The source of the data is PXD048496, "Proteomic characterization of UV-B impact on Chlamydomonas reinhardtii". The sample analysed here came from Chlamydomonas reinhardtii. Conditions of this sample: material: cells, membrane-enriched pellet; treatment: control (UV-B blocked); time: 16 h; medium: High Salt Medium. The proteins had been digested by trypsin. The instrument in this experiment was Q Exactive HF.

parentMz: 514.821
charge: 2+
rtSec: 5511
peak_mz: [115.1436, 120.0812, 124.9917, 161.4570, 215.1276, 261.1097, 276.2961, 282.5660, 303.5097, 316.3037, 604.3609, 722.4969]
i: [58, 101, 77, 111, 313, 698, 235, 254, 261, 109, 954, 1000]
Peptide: (+42.01)-VVLAASIVSK
Est. probability: 60%
Lower-ranked matches: -
Peak annotations:
y6+ 604.3609